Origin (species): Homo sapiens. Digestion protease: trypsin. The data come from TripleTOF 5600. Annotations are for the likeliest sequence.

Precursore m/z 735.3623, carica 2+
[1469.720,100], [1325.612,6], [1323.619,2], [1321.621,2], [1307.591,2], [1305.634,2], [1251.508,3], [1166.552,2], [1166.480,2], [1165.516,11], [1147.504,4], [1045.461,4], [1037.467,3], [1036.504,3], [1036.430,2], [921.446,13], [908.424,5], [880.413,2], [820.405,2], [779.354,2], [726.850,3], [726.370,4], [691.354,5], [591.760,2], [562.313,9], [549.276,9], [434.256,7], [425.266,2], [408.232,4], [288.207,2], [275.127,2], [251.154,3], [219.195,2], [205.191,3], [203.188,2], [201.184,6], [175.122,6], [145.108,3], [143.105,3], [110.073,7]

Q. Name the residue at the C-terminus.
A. R, arginine.

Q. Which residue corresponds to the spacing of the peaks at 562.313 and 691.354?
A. Difference 129.041, in line with glutamate (E) (residue mass 129.043).

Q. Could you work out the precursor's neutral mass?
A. (m/z − 1.00728) × 2 = 1468.710 Da.

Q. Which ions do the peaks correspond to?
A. imm H at 110.073, y1 at 175.122, y2 at 288.207, y3-NH3 at 408.232, y3 at 425.266, b1 at 434.256, b2 at 549.276, y4 at 562.313, b7^2 at 591.760, y5 at 691.354, precursor-H2O^2 at 726.370, precursor-NH3^2 at 726.850, y6 at 820.405, a5 at 880.413, b5 at 908.424, y7 at 921.446, b6 at 1045.461, precursor at 1469.720

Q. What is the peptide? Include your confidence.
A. [iTRAQ8plex]-EDTEEHHLR
Probability: 90%